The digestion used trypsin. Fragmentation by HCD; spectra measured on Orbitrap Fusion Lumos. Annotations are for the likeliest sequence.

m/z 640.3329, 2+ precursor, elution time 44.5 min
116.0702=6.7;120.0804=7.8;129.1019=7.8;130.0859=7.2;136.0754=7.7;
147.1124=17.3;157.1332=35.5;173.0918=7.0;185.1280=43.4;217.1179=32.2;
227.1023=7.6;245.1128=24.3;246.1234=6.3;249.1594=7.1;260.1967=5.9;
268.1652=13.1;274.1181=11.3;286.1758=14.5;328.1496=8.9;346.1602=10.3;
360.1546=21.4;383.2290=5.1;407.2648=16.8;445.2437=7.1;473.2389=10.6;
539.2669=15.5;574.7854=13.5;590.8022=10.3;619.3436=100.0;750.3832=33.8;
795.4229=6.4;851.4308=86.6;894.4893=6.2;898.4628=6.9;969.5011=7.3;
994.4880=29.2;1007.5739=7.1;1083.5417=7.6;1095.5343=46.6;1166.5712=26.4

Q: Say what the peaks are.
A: y1 = 147.11, y2 = 260.20, y3 = 407.26, y5 = 619.34, y6 = 750.38, y7 = 851.43, y8 = 994.49, y9 = 1095.53, y10 = 1166.57, b2 = 185.13, b3 = 286.18, y1-H2O = 129.10, y1-NH3 = 130.09, y9-H2O 2+ = 539.27, y10-H2O 2+ = 574.79, b3-H2O = 268.17, a2 = 157.13, internal AT = 173.09, internal TE[+14.0157]-CO = 217.12, internal TE[+14.0157]-H2O = 227.10, internal TE[+14.0157] = 245.11, internal TE[+14.0157]T-H2O = 328.15, internal TE[+14.0157]T = 346.16, internal PDF = 360.15, internal PDFI = 473.24, F immonium = 120.08

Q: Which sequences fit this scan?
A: IATE[+14.0157]TMPDFIK
Probability: 90%

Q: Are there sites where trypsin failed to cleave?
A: Missed cleavages: none.